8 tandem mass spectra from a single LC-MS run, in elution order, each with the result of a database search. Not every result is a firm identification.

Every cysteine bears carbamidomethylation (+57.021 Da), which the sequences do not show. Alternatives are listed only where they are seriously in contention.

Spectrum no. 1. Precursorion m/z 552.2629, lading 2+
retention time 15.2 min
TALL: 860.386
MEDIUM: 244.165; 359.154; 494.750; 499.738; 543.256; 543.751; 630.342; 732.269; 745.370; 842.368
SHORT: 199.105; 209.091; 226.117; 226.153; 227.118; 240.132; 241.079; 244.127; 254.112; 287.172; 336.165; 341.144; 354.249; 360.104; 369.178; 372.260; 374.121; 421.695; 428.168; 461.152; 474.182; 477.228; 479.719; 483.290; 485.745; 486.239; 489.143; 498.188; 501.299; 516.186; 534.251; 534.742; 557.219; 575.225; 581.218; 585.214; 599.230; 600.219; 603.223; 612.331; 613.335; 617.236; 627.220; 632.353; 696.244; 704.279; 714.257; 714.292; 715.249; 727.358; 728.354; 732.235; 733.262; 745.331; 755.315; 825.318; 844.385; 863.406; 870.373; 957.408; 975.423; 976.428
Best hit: DKDDEEKPK
Est. probability: 99%
Fragment annotation: 226.12 [b2-H2O], 226.15 [y2-H2O], 227.12 [b2-H2O isotope], 244.13 [b2], 244.17 [y2], 341.14 [b3-H2O], 354.25 [y3-H2O], 359.15 [b3], 360.10 [DDE internal], 372.26 [y3], 374.12 [DEE internal], 421.70 [y7-H2O++], 474.18 [b4], 483.29 [y4-H2O], 485.75 [y8-H2O++], 486.24 [y8-NH3++], 489.14 [DDEE internal], 494.75 [y8++], 501.30 [y4], 543.26 [parent-H2O++], 543.75 [parent-NH3++], 575.23 [a5], 585.21 [b5-H2O], 603.22 [b5], 612.33 [y5-H2O], 630.34 [y5], 714.26 [b6-H2O], 715.25 [b6-NH3], 727.36 [y6-H2O], 728.35 [y6-NH3], 732.27 [b6], 745.37 [y6], 860.39 [y7], 957.41 [b8]

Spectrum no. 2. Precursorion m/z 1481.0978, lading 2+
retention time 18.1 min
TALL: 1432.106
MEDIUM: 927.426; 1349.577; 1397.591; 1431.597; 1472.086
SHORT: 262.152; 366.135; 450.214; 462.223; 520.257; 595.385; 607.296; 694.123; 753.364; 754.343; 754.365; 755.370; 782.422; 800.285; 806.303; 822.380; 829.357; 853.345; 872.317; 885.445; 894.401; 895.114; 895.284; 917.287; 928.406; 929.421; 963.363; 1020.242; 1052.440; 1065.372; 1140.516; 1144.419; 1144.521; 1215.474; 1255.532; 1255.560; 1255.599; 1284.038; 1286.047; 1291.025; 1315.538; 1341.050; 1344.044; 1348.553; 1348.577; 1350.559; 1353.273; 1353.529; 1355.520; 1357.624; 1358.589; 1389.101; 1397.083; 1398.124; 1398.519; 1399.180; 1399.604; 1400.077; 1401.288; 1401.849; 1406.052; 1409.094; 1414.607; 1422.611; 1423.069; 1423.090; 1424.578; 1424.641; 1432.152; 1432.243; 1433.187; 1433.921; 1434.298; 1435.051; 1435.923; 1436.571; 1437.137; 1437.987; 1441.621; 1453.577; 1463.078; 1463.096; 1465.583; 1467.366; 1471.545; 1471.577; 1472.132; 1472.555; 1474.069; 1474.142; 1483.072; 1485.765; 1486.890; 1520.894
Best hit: S[Phospho]PEGPREEEAAGGEEESPDSSPHGEASR as its M+1 isotope
Est. probability: 45%
Fragment annotation: 262.15 [y2], 462.22 [y4], 753.36 [y7], 754.37 [y7 isotope], 822.38 [y8-H2O], 927.43 [y9], 1144.42 [b10-H2O], 1215.47 [b11-H2O], 1255.53 [y24++], 1284.04 [y25++], 1348.58 [y26++], 1397.08 [y27++], 1397.59 [y27++ isotope], 1431.60 [parent-H3PO4++], 1432.11 [parent-H3PO4++ isotope], 1471.58 [parent-H2O++], 1472.09 [parent-NH3++]

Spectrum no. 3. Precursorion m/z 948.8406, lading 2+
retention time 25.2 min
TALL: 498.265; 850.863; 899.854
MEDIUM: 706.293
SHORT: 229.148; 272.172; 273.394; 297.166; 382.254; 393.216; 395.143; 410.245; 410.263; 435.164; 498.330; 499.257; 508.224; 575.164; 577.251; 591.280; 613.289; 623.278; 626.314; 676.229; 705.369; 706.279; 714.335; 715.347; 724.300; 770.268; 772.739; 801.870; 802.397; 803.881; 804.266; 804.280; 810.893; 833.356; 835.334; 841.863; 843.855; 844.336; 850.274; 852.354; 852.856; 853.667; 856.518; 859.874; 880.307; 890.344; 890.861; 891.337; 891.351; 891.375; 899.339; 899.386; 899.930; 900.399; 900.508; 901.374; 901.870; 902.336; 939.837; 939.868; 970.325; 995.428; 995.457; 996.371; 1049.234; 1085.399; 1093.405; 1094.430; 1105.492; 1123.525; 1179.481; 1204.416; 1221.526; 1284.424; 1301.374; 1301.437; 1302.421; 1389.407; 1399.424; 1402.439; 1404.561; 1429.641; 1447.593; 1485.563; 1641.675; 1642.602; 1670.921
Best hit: RAS[Phospho]IS[Phospho]EPS[Phospho]DTDPEPR
Est. probability: 95%
Fragment annotation: 272.17 [y2], 297.17 [b3-H3PO4], 395.14 [b3], 410.25 [b4-H3PO4], 498.27 [y4], 508.22 [b4], 577.25 [b5-H3PO4], 613.29 [y5], 706.29 [b6-H3PO4], 714.34 [y6], 804.27 [b6], 899.85 [parent-H3PO4++], 939.84 [parent-H2O++], 970.33 [b8-H3PO4], 995.43 [y9-H3PO4], 996.37 [y8], 1093.41 [y9], 1301.44 [b11-H3PO4], 1399.42 [b11], 1404.56 [y12-H3PO4], 1642.60 [y14-H3PO4]

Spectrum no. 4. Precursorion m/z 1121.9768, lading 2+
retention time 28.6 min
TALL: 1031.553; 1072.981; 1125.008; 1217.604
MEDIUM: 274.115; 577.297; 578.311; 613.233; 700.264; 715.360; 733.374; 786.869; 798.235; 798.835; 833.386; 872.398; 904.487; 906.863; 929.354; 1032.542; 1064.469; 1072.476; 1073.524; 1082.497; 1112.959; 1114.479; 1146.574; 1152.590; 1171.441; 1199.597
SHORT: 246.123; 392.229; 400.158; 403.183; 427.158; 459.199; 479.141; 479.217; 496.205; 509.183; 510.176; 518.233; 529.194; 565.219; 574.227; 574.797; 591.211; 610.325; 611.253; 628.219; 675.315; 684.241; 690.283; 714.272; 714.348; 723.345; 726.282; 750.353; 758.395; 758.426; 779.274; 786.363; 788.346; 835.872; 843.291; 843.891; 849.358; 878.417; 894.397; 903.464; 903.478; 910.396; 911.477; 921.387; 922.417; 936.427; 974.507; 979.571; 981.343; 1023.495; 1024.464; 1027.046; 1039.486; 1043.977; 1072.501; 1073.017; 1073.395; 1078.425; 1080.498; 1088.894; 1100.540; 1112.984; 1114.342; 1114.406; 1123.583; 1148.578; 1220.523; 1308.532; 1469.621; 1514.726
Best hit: SWQGDGS[Phospho]PMAN[Deamidated]GAGAVVHHQR
Est. probability: 75%
Fragment annotation: 246.12 [a2], 274.12 [b2], 403.18 [HHQ internal], 459.20 [b4], 574.23 [b5], 577.30 [y4], 613.23 [b6-H2O], 700.26 [b7-H3PO4], 723.35 [y14++], 758.40 [y6-NH3], 786.36 [y16-H3PO4++], 798.24 [b7], 843.89 [y17-H3PO4++], 872.40 [y18-H3PO4++], 903.48 [y8], 921.39 [y18++], 936.43 [y19-H3PO4++], 1031.55 [y10], 1072.98 [parent-H3PO4++], 1112.96 [parent-H2O++], 1114.41 [b11-H3PO4], 1146.57 [y11], 1171.44 [b12-H3PO4], 1217.60 [y12], 1469.62 [b16-H3PO4], 1514.73 [y15-H3PO4]

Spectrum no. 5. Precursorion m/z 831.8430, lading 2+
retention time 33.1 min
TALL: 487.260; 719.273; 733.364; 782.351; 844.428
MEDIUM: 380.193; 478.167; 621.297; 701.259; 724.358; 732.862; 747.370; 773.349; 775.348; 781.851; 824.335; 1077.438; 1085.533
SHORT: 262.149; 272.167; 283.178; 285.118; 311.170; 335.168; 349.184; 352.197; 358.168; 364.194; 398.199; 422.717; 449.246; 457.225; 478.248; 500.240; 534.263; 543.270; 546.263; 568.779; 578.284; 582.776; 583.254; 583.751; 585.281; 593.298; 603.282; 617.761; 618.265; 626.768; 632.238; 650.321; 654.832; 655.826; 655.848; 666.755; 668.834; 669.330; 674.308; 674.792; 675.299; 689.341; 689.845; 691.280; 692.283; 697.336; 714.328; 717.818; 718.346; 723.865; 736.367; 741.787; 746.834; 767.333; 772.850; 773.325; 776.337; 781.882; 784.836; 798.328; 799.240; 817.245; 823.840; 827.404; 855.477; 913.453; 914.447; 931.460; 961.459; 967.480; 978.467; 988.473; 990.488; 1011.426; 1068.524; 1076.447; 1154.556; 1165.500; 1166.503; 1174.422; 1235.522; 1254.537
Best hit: AGS[Phospho]IS[Phospho]PGSPPYPQSR as its M+2 isotope
Est. probability: 90%
Runners-up: AGSIS[Phospho]PGS[Phospho]PPYPQSR as its M+2 isotope, probability 10%
Positional isomers that this scan does not fully resolve.
Fragment annotation for the leading candidate: 262.15 [y2], 311.17 [b4-H3PO4], 422.72 [y7++], 457.23 [y8-H2O++], 478.17 [b5-H3PO4], 487.26 [y4], 534.26 [y10-H2O++], 543.27 [y10++], 617.76 [y11-H2O++], 618.27 [y11-H2O++ isotope], 626.77 [y11++], 632.24 [b7-H3PO4], 650.32 [y5], 674.31 [y12-H2O++], 674.79 [y12-NH3++], 675.30 [y12-NH3++ isotope], 717.82 [y13-H3PO4++], 719.27 [b8-H3PO4], 747.37 [y6], 781.85 [parent-H3PO4++], 782.35 [parent-H3PO4++ isotope], 799.24 [b8-H2O], 817.25 [b8], 827.40 [y7-NH3], 844.43 [y7], 913.45 [y8-H2O], 931.46 [y8], 988.47 [y9], 1076.45 [b11-H3PO4], 1085.53 [y10], 1154.56 [y11-H3PO4], 1174.42 [b11]

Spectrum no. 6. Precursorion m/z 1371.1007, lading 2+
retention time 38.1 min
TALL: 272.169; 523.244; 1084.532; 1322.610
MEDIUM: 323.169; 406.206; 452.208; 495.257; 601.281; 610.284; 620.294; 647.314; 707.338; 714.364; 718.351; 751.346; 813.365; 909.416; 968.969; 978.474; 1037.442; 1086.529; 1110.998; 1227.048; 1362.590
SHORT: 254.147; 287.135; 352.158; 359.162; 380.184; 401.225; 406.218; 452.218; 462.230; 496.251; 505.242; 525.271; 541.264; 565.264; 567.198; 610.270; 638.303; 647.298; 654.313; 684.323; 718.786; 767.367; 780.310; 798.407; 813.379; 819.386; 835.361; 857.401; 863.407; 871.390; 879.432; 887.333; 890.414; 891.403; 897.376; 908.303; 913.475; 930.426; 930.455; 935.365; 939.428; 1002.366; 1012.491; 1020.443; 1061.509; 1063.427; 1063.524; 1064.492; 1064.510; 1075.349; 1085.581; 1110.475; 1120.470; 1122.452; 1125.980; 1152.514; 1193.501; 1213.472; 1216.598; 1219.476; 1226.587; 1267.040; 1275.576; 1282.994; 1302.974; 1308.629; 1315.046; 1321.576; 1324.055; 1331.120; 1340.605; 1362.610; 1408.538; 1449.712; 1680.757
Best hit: PGPAEAPSPTAS[Phospho]PSGDASPPATAPYDPR
Est. probability: 35%
Runners-up: PGPAEAPSPTASPSGDAS[Phospho]PPATAPYDPR, probability 35%; PGPAEAPS[Phospho]PTASPSGDASPPATAPYDPR, probability 10%; PGPAEAPSPT[Phospho]ASPSGDASPPATAPYDPR, probability 5%
Positional isomers that this scan does not fully resolve.
Fragment annotation for the leading candidate: 272.17 [y2], 323.17 [b4], 452.22 [b5], 505.24 [b6-H2O], 523.24 [b6], 620.29 [b7], 647.31 [y5], 707.34 [b8], 718.35 [y6], 751.35 [y15++], 819.39 [y7], 890.41 [y8], 968.97 [y20-H3PO4++], 1012.49 [y21-H3PO4++], 1084.53 [y10], 1340.61 [y13-NH3], 1362.59 [parent-NH3++]

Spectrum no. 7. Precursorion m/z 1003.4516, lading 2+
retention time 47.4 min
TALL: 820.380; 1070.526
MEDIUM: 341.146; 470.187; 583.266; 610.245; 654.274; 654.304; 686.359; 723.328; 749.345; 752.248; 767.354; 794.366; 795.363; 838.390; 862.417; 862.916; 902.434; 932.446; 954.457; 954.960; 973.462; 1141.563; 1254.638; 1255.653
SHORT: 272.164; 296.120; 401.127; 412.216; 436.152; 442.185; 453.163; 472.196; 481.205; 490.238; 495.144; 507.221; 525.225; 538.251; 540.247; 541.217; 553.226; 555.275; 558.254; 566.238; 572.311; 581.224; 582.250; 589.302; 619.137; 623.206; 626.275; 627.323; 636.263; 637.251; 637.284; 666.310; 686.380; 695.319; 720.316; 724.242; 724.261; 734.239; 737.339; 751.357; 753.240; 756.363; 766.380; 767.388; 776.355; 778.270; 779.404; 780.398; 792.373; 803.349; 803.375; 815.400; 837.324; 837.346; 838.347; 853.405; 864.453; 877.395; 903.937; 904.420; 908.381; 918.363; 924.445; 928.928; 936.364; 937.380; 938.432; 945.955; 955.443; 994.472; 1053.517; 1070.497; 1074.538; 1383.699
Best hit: TT[Phospho]PDQELAPASEPVWER
Est. probability: 95%
Fragment annotation: 341.15 [PDQ internal], 470.19 [PDQE internal], 490.24 [y3], 495.14 [b4], 525.23 [b5-H3PO4], 583.27 [PDQEL internal], 589.30 [y4], 623.21 [b5], 654.27 [b6-H3PO4], 654.30 [PDQELA internal], 686.36 [y5], 734.24 [b6-H2O], 752.25 [b6], 756.36 [y13++], 767.35 [b7-H3PO4], 815.40 [y6], 838.39 [b8-H3PO4], 853.41 [y15-H2O++], 862.42 [y15++], 862.92 [y15++ isotope], 902.43 [y7], 903.94 [y16-H3PO4++], 918.36 [b8-H2O], 936.36 [b8], 954.46 [parent-H3PO4++], 954.96 [parent-H3PO4++ isotope], 955.44 [y8-H2O], 973.46 [y8], 1070.53 [y9], 1141.56 [y10], 1254.64 [y11], 1383.70 [y12]

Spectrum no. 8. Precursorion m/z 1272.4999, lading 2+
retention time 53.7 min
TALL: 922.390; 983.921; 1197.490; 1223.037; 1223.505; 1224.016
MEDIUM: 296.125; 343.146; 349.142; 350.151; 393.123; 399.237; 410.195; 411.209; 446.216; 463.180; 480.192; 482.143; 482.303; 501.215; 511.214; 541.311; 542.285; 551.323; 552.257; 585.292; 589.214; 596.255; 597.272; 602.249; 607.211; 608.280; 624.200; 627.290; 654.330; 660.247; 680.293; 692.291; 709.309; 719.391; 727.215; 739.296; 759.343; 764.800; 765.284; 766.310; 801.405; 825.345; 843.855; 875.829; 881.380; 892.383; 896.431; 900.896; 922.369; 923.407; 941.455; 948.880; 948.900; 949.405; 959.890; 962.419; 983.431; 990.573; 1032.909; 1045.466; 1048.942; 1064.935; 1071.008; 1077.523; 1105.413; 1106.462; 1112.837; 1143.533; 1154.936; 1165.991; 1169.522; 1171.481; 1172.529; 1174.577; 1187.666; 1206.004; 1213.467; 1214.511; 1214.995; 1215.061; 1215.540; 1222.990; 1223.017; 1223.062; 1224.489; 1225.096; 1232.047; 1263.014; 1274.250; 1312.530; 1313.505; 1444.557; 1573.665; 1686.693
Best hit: SFNMPS[Phospho]LDKMDGSMPSEMESSR as its M+1 isotope
Est. probability: 65%
Runners-up: S[Phospho]FNMPSLDKMDGSMPSEMESSR as its M+1 isotope, probability 10%
Positional isomers that this scan does not fully resolve.
Fragment annotation for the leading candidate: 480.19 [b4], 727.22 [b6-NH3], 759.34 [b7-H3PO4], 825.35 [y7], 843.86 [y15++], 922.39 [y8], 983.43 [y18-H3PO4++], 1048.94 [b19-H3PO4++], 1154.94 [y20++], 1197.49 [y11], 1213.47 [b10-H2O], 1223.02 [parent-H3PO4++], 1263.01 [parent-H2O++], 1312.53 [y12], 1686.69 [y15]

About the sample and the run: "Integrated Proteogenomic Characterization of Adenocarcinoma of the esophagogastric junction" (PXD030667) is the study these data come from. Taxonomy: Homo sapiens. The digestion used trypsin. The spectra were recorded on autoflex.